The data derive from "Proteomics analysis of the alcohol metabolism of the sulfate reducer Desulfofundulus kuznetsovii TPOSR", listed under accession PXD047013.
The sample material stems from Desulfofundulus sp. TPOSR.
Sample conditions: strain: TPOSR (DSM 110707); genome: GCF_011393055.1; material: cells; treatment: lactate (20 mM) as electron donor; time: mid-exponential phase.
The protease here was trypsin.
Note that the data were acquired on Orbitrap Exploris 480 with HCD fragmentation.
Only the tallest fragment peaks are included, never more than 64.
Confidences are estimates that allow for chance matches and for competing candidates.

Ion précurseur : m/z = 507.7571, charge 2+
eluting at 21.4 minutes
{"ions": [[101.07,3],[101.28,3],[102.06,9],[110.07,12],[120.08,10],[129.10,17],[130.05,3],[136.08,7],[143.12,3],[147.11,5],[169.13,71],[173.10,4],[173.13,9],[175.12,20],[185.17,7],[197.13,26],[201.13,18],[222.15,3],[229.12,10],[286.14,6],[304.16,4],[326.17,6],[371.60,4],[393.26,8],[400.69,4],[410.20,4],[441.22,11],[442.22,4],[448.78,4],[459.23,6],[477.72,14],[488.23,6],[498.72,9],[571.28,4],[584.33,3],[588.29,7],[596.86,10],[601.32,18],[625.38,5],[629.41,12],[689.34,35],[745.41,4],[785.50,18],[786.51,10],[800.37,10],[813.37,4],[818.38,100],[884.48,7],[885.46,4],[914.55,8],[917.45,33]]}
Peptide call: PVETFHER
How sure: 99%
Not ruled out: nothing close
Modifications: none; Elemental formula: C45H67N13O14; Calculated monoisotopic mass: 1013.4930 Da; Explained intensity: 63%; Source protein: Malate/lactate/ureidoglycolate dehydrogenase, LDH2 family (SAMN02745219_00780, A0A1M6CWV7); Termini: one end was not made by the enzyme
Assigned peaks:
mz,ion
102.06,imm(E)
110.07,imm(H)
120.08,imm(F)
169.13,a2
175.12,y1
197.13,b2
201.13,internal VE-CO
229.12,internal VE
304.16,y2
326.17,b3
400.69,y6-H2O 2+
441.22,y3
459.23,y7 2+
588.29,y4
689.34,y5
800.37,y6-H2O
818.38,y6
917.45,y7